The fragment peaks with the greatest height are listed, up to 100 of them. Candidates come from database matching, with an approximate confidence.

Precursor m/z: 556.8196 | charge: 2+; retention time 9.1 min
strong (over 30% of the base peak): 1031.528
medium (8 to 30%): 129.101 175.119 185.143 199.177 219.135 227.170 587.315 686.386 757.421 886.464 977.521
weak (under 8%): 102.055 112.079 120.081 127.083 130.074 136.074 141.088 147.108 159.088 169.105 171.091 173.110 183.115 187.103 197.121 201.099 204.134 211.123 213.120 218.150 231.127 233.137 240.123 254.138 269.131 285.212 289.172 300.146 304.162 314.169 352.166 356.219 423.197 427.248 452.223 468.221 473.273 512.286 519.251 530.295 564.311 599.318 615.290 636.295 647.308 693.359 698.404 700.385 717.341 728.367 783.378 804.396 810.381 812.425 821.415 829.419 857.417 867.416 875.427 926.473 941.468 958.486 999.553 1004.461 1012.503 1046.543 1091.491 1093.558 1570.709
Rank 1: IIEAVGGPSAAK (prob. 0.99)
Mods: none
Chemical formula: C49H85N13O16
Monoisotopic mass: 1111.6237 Da
Matched intensity: 24%
Backbone bonds with an ion: 8 of 11
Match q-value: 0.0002
Precursor neutral mass: 1111.625 Da
Residues whose order the peaks leave open: P8-A10, A11-K12
Fragment matches:
ion	m/z
y2+	218.150
y5+	473.273
y6+	530.295
y7+	587.315
y8+	686.386
y9+	757.421
y10+	886.464
y11+	999.553
b3+	356.219
y1-H2O+	129.101
y6-H2O+	512.286
internal-IEA	314.169
immonium E	102.055
Looks chimeric with: VIETSQAENVSHLDK, 3+, precursor 557.28. Ions: y5+ 599.318, y7+ 812.425, y8+ 941.468, y9+ 1012.503

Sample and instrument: Protease used: trypsin.